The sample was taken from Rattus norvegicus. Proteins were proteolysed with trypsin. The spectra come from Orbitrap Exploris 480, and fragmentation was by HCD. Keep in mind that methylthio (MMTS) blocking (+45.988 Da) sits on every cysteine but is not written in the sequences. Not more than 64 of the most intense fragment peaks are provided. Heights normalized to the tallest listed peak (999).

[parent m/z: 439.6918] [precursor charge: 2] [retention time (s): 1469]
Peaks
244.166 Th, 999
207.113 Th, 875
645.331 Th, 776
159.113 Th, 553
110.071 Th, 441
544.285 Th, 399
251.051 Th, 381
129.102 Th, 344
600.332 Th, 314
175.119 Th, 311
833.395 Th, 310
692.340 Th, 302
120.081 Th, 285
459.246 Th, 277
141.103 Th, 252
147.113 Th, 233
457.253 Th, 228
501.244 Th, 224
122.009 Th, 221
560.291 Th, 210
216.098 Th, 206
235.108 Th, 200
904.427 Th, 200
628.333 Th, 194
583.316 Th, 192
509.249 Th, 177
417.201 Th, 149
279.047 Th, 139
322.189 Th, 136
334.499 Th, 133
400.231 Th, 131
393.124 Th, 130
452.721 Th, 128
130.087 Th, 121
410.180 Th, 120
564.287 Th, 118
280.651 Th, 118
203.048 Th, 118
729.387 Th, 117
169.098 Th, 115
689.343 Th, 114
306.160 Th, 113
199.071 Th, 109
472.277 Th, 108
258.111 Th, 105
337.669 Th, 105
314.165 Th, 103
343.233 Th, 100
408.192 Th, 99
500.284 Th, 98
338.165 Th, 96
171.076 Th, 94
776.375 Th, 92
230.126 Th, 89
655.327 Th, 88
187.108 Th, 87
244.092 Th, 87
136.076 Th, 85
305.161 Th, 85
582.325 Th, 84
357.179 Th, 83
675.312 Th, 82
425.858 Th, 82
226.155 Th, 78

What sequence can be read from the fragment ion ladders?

Precursor m/z 439.6918 at 2+ works out to 877.369 Da neutral mass.

Series: y; read from: C-terminus; start: water plus a proton (19.018):
y1 147.113: +128.095 = K
y2 244.166: +97.053 = P
y3 343.233: +99.067 = V
y4 472.277: +129.044 = E
y5 600.332: +128.055 = Q
From the final y ion to the whole peptide (MH+): 278.04 = a gap that could be C(+45.99) + E

Result: [gap 278.04]QEVPK, incomplete where a mass is shown.

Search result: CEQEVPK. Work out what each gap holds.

C[+45.9877]E accounts for the 278.04 gap (calc. 278.039).
Calculated mass 877.367 Da; observed 877.369 Da.

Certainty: near certain, 99%
Identified fragments: 122.009 (a1), 129.102 (y1-H2O), 130.087 (y1-NH3), 147.113 (y1), 226.155 (y2-H2O), 244.166 (y2), 251.051 (a2), 279.047 (b2), 343.233 (y3), 357.179 (internal-QEV), 472.277 (y4), 582.325 (y5-H2O), 600.332 (y5)